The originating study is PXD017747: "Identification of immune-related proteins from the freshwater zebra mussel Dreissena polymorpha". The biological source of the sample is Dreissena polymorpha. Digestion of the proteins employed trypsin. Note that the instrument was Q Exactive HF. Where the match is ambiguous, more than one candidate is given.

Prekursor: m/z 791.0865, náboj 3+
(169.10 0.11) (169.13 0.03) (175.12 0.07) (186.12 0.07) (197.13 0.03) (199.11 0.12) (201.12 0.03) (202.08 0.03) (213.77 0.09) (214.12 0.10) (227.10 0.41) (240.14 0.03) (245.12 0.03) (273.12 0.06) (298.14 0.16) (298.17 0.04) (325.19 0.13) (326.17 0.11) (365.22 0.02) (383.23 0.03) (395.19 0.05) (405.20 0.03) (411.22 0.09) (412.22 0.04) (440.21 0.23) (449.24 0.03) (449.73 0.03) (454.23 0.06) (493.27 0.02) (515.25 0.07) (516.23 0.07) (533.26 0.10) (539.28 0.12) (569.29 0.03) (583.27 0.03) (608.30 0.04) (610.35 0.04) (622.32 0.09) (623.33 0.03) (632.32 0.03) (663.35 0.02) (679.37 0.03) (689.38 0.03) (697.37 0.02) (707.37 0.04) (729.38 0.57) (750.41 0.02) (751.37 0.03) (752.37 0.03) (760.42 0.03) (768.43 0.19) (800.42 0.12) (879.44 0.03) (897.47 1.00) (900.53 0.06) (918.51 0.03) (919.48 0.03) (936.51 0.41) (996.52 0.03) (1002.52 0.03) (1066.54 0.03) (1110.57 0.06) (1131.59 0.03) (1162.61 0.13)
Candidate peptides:
- KAPEAISAPAPEVNVPAPVQEEK, 99%
Mods: none
Calculated mass: 2370.2431 Da
Precursor mass error: -2.3 ppm
Intensity explained: 84%
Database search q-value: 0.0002
From protein: FHA domain-containing protein (DPMN_065973, A0A9D3YWY0)
Neutral mass: 2370.238 Da
What each peak is:
- internal AP, 169.10
- internal VP-CO, 169.13
- internal VN-CO, 186.12
- internal VP, 197.13
- internal PE-CO, 199.11
- internal IS, 201.12
- internal VN, 214.12
- internal PE, 227.10
- b5-H2O²⁺, 240.14
- internal APE, 298.14
- internal PVQ, 325.19
- internal PEV, 326.17
- internal PAPE, 395.19
- y3, 405.20
- internal PEAI, 411.22
- internal PEVN, 440.21
- y8²⁺, 449.24
- internal PAPVQ, 493.27
- y4-H2O, 515.25
- y4-NH3, 516.23
- y4, 533.26
- internal PEVNV, 539.28
- internal PEAISA, 569.29
- internal PVQEE, 583.27
- b6, 610.35
- internal PAPVQE, 622.32
- y5, 632.32
- b7-H2O, 679.37
- y6, 729.38
- b8-H2O, 750.41
- b8, 768.43
- y7, 800.42
- y8-H2O, 879.44
- y8, 897.47
- b10-H2O, 918.51
- b10-NH3, 919.48
- b10, 936.51
- y9, 996.52
- y10, 1110.57
- b12, 1162.61